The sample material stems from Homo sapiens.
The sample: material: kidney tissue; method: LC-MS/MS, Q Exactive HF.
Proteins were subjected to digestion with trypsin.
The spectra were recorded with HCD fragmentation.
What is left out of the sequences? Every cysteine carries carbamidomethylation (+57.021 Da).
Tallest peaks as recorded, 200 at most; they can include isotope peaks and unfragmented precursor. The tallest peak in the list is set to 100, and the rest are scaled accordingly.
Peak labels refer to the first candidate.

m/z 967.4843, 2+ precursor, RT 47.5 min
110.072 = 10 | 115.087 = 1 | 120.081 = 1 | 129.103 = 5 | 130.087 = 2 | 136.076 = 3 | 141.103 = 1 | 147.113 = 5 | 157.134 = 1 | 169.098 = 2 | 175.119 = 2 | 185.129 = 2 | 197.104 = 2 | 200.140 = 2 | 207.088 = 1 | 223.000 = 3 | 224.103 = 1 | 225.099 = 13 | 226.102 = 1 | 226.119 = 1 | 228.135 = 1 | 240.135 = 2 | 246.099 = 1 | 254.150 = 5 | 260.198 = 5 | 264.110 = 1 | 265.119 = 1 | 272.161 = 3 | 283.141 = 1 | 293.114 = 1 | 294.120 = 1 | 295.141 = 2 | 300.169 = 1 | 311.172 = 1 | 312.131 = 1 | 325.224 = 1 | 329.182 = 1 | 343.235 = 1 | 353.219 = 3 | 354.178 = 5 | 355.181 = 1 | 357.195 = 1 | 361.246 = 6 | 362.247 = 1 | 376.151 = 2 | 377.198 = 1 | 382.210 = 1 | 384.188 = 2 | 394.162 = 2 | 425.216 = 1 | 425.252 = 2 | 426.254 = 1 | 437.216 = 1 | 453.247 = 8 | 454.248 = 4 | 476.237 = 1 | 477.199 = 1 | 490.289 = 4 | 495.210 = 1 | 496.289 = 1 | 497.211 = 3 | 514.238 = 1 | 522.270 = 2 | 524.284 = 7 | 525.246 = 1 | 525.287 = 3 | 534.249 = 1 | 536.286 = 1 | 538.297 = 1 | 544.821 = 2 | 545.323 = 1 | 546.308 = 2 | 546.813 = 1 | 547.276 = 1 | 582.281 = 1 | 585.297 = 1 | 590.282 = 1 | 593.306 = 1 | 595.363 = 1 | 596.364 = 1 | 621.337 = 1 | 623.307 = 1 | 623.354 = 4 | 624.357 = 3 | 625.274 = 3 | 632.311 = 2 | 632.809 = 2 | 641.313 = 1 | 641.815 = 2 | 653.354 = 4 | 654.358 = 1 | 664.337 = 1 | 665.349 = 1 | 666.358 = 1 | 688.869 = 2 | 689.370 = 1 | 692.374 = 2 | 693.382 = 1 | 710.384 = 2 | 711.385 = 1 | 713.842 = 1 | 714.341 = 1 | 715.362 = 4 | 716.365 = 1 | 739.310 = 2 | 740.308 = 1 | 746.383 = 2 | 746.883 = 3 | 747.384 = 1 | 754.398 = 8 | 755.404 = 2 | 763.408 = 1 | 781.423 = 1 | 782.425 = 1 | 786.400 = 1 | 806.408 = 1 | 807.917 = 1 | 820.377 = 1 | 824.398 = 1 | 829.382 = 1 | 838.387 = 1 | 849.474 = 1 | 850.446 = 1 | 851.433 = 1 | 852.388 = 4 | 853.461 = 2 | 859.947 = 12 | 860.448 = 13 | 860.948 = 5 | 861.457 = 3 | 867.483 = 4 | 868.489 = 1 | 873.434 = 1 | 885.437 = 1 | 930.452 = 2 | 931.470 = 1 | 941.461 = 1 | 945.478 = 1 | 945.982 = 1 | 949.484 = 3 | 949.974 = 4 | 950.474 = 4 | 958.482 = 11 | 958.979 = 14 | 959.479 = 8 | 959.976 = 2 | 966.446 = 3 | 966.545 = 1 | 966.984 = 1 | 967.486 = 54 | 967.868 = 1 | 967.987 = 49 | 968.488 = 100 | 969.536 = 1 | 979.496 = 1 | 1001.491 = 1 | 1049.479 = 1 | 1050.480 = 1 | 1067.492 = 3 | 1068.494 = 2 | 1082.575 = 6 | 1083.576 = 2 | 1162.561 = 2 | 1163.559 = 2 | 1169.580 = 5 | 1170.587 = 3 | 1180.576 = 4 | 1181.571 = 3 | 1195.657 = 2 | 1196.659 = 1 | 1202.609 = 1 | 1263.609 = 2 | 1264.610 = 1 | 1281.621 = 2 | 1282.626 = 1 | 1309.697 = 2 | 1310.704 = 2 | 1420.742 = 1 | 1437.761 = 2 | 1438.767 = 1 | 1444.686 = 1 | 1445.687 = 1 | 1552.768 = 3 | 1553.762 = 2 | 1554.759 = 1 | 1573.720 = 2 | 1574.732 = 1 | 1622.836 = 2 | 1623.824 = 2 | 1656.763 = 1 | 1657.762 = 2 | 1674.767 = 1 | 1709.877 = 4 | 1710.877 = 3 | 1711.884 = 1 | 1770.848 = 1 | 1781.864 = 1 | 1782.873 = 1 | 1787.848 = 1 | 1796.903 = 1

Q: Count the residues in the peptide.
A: It contains 17 residues.

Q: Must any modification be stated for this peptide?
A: None to report.

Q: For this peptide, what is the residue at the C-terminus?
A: Lysine, symbol K.

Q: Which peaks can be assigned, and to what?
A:
mz,ion
147.113,y1+ +K
260.198,y2+ +L
361.246,y3+ +T
490.289,y4+ +E
653.354,y5+ +Y
754.398,y6+ +T
867.483,y7+ +I
1082.575,y9+ +NT
1195.657,y10+ +L
1309.697,y11+ +N
1437.761,y12+ +Q
1622.836,y14+ +GQ
1709.877,y15+ +S
1796.903,y16+ +S
225.099,b2+ +HS
312.131,b3+ +S
497.211,b5+ +GQ
625.274,b6+ +Q
739.310,b7+ +N
852.388,b8+ +L
1067.492,b10+ +NT
534.249,b10++
1180.576,b11+ +I
1281.621,b12+ +T
641.313,b12++
1444.686,b13+ +Y
1573.720,b14+ +E
1674.767,b15+ +T
1787.848,b16+ +L
129.103,y1-H2O+
130.087,y1-NH3+
343.235,y3-H2O+
849.474,y7-H2O+
850.446,y7-NH3+
1420.742,y12-NH3+
710.384,y12-H2O++
207.088,b2-H2O+
294.120,b3-H2O+
1049.479,b10-H2O+
525.246,b10-H2O++
1162.561,b11-H2O+
582.281,b11-NH3++
1263.609,b12-H2O+
632.311,b12-H2O++
713.842,b13-H2O++
1656.763,b15-H2O+
1657.762,b15-NH3+
829.382,b15-NH3++
1770.848,b16-NH3+
885.437,b16-H2O++
197.104,a2+
824.398,a8+
958.482,parent-H2O++
958.979,parent-NH3++
967.486,parent++
200.140,int(NL-CO)
228.135,int(NL)
265.119,int(TY)
293.114,int(YE)
311.172,int(LNT-H2O)
329.182,int(LNT)
376.151,int(TYE-H2O)
394.162,int(TYE)
495.210,int(TYET)
110.072,imm(H)
136.076,imm(Y)
226.102,b2+ isotope
362.247,y3+ isotope
632.809,b12-H2O++ isotope
641.815,b12++ isotope
654.358,y5+ isotope
714.341,b13-H2O++ isotope
740.308,b7+ isotope
755.404,y6+ isotope
868.489,y7+ isotope
959.479,parent-NH3++ isotope
959.976,parent-NH3++ 2nd isotope
967.987,parent++ isotope
968.488,parent++ 2nd isotope
1050.480,b10-H2O+ isotope
1068.494,b10+ isotope
1083.576,y9+ isotope
1163.559,b11-H2O+ isotope
1181.571,b11+ isotope
1196.659,y10+ isotope
1264.610,b12-H2O+ isotope
1282.626,b12+ isotope
1310.704,y11+ isotope
1438.767,y12+ isotope
1445.687,b13+ isotope
1574.732,b14+ isotope
1710.877,y15+ isotope
1711.884,y15+ 2nd isotope

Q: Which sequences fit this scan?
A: HSSGQQNLNTITYETLK
How sure: 99%

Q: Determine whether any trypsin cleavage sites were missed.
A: No.

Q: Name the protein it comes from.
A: DNA-directed RNA polymerase III subunit RPC9 (CRCP, O75575), residues 35 to 51.

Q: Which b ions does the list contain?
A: b2, b3, b5, b6, b7, b8, b10, b11, b12, b13, b14, b15 and b16.